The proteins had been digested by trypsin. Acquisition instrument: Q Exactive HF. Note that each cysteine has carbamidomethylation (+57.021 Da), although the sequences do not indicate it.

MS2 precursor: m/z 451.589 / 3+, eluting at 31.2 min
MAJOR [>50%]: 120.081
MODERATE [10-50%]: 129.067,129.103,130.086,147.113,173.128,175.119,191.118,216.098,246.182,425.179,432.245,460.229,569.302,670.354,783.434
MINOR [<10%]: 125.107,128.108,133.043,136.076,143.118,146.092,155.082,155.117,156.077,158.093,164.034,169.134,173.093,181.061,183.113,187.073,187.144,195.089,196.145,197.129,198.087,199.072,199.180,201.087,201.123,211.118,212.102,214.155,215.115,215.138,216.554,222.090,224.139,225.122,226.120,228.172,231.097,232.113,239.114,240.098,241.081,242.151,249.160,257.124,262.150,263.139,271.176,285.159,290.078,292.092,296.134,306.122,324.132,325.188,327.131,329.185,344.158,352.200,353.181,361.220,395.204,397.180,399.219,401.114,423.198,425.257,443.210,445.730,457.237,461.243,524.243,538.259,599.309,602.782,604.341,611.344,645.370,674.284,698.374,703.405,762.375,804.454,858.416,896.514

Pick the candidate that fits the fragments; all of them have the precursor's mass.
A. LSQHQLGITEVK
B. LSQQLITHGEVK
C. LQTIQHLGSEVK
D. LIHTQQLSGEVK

It's B: LSQQLITHGEVK. Ion matches (b and y): 4 for A, 11 for B, 3 for C and 3 for D.

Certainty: 99%
Peak annotations: y1 (147.113), y2 (246.182), y4 (432.245), y5 (569.302), y5(2+) (285.159), y6 (670.354), y7 (783.434), y8 (896.514), b2 (201.123), b3 (329.185), b4 (457.237), y1-H2O (129.103), y1-NH3 (130.086), y2-H2O (228.172), y11-H2O(2+) (611.344), b2-H2O (183.113), a2 (173.128), int. THG (296.134), int. HGE (324.132), int. SQQ (344.158), int. ITH (352.200), int. HGEV (423.198), int. THGE (425.179)